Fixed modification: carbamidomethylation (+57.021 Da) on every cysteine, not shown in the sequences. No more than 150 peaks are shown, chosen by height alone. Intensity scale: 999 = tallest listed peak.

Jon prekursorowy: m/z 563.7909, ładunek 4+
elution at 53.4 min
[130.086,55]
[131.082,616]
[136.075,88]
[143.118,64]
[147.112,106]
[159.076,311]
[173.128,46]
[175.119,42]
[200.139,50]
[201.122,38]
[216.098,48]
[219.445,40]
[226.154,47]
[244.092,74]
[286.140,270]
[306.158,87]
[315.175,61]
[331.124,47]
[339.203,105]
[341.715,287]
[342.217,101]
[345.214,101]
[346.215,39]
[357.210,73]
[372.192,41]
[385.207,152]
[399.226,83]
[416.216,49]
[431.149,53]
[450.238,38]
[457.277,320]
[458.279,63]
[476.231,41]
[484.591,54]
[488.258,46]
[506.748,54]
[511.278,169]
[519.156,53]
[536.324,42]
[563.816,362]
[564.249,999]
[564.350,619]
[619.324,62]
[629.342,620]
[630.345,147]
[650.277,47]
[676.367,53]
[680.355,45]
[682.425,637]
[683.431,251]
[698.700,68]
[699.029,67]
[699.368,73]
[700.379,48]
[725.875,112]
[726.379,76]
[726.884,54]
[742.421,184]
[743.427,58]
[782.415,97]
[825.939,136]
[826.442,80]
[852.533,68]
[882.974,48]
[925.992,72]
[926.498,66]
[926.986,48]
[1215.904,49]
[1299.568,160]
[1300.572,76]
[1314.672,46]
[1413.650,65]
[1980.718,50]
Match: SAGGESLSLHCVSDGIPKPNVK 90%
Modifications: only the fixed ones
Calculated monoisotopic mass: 2251.1267 Da
Mass error: +3.5 ppm
Backbone bonds with an ion: 10 of 21
Protein: Immunoglobulin superfamily member 10 (Igsf10, Q3V1M1)
Protein positions: 2415-2436
Taxon: Mus musculus
Precursor neutral mass: 2251.134 Da
Peaks accounted for: y1-NH3 130.09; a2 131.08; y1 147.11; b2 159.08; int SL-CO 173.13; int SL 201.12; b3 216.10; int PK 226.15; int GGE 244.09; int DGI 286.14; int GGES 331.12; y6++ 341.72; y6++ isotope 342.22; y4 457.28; y4 isotope 458.28; y6 682.43; y6 isotope 683.43; y20+++ 698.70; y20+++ isotope 699.03; y20+++ 2nd isotope 699.37; y13++ 725.88; y13++ isotope 726.38; y13++ 2nd isotope 726.88; y14++ 782.42; y15++ 825.94; y15++ isotope 826.44; y8 852.53; y17++ 925.99; y17++ isotope 926.50

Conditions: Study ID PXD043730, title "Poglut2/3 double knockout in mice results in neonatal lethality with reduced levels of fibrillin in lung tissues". The sample was prepared from Mus musculus. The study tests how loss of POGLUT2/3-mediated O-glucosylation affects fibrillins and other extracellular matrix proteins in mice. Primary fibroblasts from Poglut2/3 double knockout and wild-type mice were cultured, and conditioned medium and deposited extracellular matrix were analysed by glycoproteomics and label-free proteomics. Conditioned serum-free medium (acetone precipitated) or decellularized ECM (urea scraped); reduced with TCEP, alkylated with iodoacetamide, trypsin digested, C18 ZipTip desalted; nanoLC C18 90 min gradient, Q Exactive Plus, positive mode, top-10 HCD DDA. Digestion enzyme: trypsin. For these spectra the fragmentation method was HCD.